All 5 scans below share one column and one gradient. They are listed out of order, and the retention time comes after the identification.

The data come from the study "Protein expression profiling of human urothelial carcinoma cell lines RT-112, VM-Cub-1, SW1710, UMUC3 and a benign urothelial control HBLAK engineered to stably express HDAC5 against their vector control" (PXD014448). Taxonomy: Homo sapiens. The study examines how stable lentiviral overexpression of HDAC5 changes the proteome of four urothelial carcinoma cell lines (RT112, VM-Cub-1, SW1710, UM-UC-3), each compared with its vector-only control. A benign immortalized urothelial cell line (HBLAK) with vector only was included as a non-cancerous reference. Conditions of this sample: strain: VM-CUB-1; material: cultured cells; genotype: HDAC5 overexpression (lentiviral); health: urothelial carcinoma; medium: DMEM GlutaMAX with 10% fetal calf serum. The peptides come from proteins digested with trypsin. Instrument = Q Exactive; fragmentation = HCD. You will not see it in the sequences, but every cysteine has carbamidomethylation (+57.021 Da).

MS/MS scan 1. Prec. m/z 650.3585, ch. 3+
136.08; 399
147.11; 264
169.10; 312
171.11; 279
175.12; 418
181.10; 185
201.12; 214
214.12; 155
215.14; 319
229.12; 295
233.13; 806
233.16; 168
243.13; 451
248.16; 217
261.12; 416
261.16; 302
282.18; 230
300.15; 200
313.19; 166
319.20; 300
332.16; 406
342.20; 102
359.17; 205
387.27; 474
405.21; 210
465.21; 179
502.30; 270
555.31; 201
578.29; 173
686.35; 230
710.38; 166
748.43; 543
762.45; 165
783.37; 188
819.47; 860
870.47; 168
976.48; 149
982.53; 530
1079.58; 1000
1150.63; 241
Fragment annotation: 1079.58 y9, 819.47 y7, 233.13 internal PY-CO, 748.43 y6, 982.53 y8, 387.27 y3, 243.13 b2, 175.12 y1, 261.12 internal PY, 332.16 internal APY, 136.08 Y immonium, 215.14 a2, 169.10 internal AP, 229.12 internal EV, 171.11 internal AV, 502.30 y4, 1150.63 y10, 282.18 internal LAP, 686.35 b6, 201.12 internal EV-CO, 359.17 internal NML, 555.31 b5, 578.29 internal PYAVF, 870.47 b8, 313.19 internal VVN, 214.12 internal VN, 342.20 b3
Best match: IEVVNMLAPYAVFDIVR (confidence 99%)
Recorded at 125.6 min

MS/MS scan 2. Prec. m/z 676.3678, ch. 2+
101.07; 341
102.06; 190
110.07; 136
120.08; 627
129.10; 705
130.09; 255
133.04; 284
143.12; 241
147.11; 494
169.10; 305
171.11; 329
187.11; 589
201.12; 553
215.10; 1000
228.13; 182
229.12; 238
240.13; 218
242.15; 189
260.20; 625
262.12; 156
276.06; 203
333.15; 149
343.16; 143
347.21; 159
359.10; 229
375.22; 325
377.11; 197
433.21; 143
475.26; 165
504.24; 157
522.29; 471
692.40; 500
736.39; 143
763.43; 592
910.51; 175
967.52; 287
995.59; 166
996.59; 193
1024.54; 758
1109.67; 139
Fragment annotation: 215.10 b2, 1024.54 y10, 129.10 y1-H2O, 120.08 F immonium, 260.20 y2, 763.43 y7, 187.11 a2, 201.12 internal DL-CO, 692.40 y6, 147.11 y1, 522.29 y4, 171.11 internal LG, 375.22 y3, 967.52 y9, 130.09 y1-NH3, 143.12 internal LG-CO, 229.12 internal DL, 242.15 internal AGL, 228.13 internal LGG, 910.51 y8, 475.26 y9-H2O^2, 262.12 internal GGF, 333.15 internal GGFA, 343.16 internal DLGG, 433.21 internal GLFD
Best match: VDLGGFAGLFDLK (confidence 99%)
Recorded at 117.2 min

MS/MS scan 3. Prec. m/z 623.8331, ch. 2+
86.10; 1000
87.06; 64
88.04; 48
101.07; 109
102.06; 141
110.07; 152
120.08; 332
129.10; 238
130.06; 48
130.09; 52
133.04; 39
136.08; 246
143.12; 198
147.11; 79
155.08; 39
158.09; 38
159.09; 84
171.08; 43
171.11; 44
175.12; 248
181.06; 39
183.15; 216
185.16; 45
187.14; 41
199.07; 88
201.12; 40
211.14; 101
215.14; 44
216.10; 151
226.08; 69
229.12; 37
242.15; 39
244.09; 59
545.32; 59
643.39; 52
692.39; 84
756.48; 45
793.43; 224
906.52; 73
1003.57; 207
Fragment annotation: 86.10 L/I immonium, 120.08 F immonium, 175.12 y1, 793.43 y6, 183.15 internal PL-CO, 1003.57 y8, 216.10 a2, 102.06 E immonium, 211.14 internal PL, 692.39 y5, 159.09 W immonium, 906.52 y7, 226.08 b2-H2O, 87.06 a1, 244.09 b2, 545.32 y4, 215.14 internal LT, 187.14 internal LT-CO, 158.09 y1-NH3
Best match: NEPLTFAWLR (confidence 99%)
Recorded at 89.2 min

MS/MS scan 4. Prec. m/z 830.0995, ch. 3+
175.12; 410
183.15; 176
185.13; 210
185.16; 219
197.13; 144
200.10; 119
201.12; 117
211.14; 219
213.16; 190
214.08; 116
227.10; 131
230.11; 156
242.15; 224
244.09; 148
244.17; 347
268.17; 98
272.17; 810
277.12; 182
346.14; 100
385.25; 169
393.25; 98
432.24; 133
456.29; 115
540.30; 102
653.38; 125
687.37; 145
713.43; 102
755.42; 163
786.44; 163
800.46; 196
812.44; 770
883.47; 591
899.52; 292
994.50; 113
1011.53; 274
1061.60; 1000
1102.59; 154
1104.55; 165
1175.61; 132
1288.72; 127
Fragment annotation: 272.17 y2, 812.44 y8, 883.47 y9, 175.12 y1, 899.52 b8, 1011.53 y10, 211.14 b2, 185.13 internal AL, 800.46 b7, 277.12 internal EF, 183.15 a2, 385.25 y3, 755.42 y7, 687.37 internal PISIEF, 653.38 b6, 200.10 internal AQ, 201.12 internal IS, 456.29 y4, 994.50 y10-NH3, 540.30 internal PISIE, 393.25 b4-H2O
Best match: IPISIEFVFESGSAQAGGNQALPR (confidence 99%)
Recorded at 109.6 min

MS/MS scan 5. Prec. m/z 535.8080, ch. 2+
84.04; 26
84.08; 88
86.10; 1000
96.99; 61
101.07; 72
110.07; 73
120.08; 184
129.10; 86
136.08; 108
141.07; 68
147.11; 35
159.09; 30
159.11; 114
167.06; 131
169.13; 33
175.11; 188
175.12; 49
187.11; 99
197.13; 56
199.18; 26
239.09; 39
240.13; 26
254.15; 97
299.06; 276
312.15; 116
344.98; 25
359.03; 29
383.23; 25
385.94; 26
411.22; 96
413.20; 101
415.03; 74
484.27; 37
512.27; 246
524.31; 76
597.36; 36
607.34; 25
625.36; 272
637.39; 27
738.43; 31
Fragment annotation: 86.10 L/I immonium, 625.36 b6, 512.27 b5, 175.11 y2, 312.15 internal PVD, 159.11 internal SV-CO, 413.20 b4, 187.11 internal SV, 411.22 internal PVDV, 524.31 internal PVDVI, 197.13 internal PV, 484.27 a5, 597.36 a6, 169.13 internal PV-CO, 738.43 b7, 637.39 internal PVDVIL, 607.34 b6-H2O
Best match: TPVDVILASVG (confidence 99%)
Recorded at 111.0 min